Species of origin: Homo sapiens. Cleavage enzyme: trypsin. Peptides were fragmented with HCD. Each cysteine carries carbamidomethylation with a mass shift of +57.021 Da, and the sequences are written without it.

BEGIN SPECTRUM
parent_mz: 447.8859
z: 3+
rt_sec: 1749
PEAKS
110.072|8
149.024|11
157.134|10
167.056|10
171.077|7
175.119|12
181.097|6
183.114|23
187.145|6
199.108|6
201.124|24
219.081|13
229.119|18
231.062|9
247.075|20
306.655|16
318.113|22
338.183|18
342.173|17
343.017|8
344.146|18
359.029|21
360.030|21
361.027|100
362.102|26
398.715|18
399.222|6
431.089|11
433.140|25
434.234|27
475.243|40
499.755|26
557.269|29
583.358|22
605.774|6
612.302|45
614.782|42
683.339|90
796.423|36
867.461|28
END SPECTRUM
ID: LDDMAIAHHYR 99%
Chemical formula: C58H88N18O17S | Intensity explained: 70% | Cleavages seen: 10 of 10 | From protein: Protein CBFA2T1 (RUNX1T1, Q06455) | Residues: 302-312 | Neutral mass: 1340.636 Da | Residues the ladder does not order: none
Annotation: y(1) 175.119, y(2) 338.183, y(3) 475.243, y(4) 612.302, y(4)(2+) 306.655, y(5) 683.339, y(5)(2+) 342.173, y(6) 796.423, y(6)(2+) 398.715, y(7) 867.461, y(7)(2+) 434.234, y(8)(2+) 499.755, y(9)(2+) 557.269, y(10)(2+) 614.782, b(2) 229.119, b(3) 344.146, y(10)-H2O(2+) 605.774, a(2) 201.124, internal DM-CO 219.081, internal DD 231.062, internal DM 247.075, internal DMA 318.113, internal DDM 362.102, internal DDMA 433.140, Imm-H 110.072